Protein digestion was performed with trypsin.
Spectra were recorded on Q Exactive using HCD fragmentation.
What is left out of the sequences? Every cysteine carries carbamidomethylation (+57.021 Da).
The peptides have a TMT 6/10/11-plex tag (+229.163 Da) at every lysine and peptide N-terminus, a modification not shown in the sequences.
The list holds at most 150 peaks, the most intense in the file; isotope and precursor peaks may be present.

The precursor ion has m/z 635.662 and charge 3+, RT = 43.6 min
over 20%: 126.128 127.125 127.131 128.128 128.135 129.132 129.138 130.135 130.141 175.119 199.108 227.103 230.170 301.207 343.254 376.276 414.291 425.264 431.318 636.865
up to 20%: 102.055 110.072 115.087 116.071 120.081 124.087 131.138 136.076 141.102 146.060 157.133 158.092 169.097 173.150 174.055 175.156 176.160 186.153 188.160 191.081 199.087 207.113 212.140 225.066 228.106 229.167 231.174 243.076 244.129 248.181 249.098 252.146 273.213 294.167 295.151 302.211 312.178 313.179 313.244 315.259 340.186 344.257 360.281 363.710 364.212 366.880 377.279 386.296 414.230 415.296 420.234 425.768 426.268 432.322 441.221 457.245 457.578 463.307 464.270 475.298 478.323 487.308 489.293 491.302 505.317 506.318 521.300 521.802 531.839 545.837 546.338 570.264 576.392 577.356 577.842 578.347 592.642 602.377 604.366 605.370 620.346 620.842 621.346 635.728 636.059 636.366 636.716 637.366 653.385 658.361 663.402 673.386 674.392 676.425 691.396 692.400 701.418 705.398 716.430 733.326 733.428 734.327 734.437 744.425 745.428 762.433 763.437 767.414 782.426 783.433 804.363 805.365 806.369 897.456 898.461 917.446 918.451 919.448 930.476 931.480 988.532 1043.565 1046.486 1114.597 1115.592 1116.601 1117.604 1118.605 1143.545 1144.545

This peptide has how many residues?
14 amino acid residues.

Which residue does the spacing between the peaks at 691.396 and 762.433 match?
The peaks are 71.037 apart, matching alanine (A) with residue mass 71.037.

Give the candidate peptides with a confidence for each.
AIW[+3.9949]SAPELAYEEHR, probability 90%

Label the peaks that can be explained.
| m/z | ion |
|---|---|
| 175.119 | y1 |
| 312.178 | y2 |
| 441.221 | y3 |
| 570.264 | y4 |
| 733.326 | y5 |
| 804.363 | y6 |
| 917.446 | y7 |
| 1046.486 | y8 |
| 1143.545 | y9 |
| 301.207 | b1 |
| 414.291 | b2 |
| 604.366 | b3 |
| 691.396 | b4 |
| 762.433 | b5 |
| 988.532 | b7 |
| 158.092 | y1-NH3 |
| 294.167 | y2-H2O |
| 295.151 | y2-NH3 |
| 673.386 | b4-H2O |
| 744.425 | b5-H2O |
| 273.213 | a1 |
| 386.296 | a2 |
| 663.402 | a4 |
| 734.437 | a5 |
| 340.186 | PEL internal |
| 102.055 | immonium E |
| 110.072 | immonium H |
| 136.076 | immonium Y |
| 230.170 | whole tag |
| 126.128 | reporter |
| 127.125 | reporter |
| 127.131 | reporter |
| 128.128 | reporter |
| 128.135 | reporter |
| 129.132 | reporter |
| 129.138 | reporter |
| 130.135 | reporter |
| 130.141 | reporter |
| 131.138 | reporter |
| 231.174 | whole tag M+1 |
| 302.211 | b1 M+1 |
| 313.179 | y2 M+1 |
| 415.296 | b2 M+1 |
| 605.370 | b3 M+1 |
| 674.392 | b4-H2O M+1 |
| 692.400 | b4 M+1 |
| 734.327 | y5 M+1 |
| 745.428 | b5-H2O M+1 |
| 763.437 | b5 M+1 |
| 805.365 | y6 M+1 |
| 806.369 | y6 M+2 |
| 918.451 | y7 M+1 |
| 919.448 | y7 M+2 |
| 1144.545 | y9 M+1 |

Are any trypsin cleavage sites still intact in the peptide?
Zero missed sites.